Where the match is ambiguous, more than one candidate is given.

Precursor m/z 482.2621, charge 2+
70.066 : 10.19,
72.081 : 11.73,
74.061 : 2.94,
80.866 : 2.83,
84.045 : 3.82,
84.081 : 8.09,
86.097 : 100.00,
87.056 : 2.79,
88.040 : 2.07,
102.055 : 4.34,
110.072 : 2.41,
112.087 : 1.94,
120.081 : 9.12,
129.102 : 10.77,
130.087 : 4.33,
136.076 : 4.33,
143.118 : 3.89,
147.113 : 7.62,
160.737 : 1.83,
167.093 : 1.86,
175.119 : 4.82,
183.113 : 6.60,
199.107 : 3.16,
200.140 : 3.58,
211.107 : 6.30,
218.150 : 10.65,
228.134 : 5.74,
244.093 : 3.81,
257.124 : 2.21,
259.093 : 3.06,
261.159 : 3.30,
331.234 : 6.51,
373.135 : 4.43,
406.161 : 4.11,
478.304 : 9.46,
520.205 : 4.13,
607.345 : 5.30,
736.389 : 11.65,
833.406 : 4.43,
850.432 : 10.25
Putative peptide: LNEEFLAK
Reliability: 99%
Modifications: none
Formula: C44H70N10O14
Calculated mass: 962.5073 Da
Precursor error: +2.4 ppm
Intensity explained: 80%
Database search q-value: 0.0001
Precursor neutral mass: 962.510 Da
Stretches of unproven order: none
Fragment matches:
84.045 imm E-H2O
84.081 imm K-NH3
86.097 imm L/I
87.056 imm N
102.055 imm E
120.081 imm F
129.102 y1-H2O
130.087 y1-NH3
147.113 y1
200.140 a2
211.107 b2-NH3
218.150 y2
228.134 b2
244.093 internal-NE
259.093 internal-EE
261.159 internal-FL
331.234 y3
373.135 internal-NEE
406.161 internal-EEF
478.304 y4
520.205 internal-NEEF
607.345 y5
736.389 y6
833.406 y7-NH3
850.432 y7

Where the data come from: The analysed material came from Schistosoma mansoni. Conditions of this sample: material: esophageal fragment; time: adult, 45 days after mouse infection. Proteolytic enzyme: trypsin.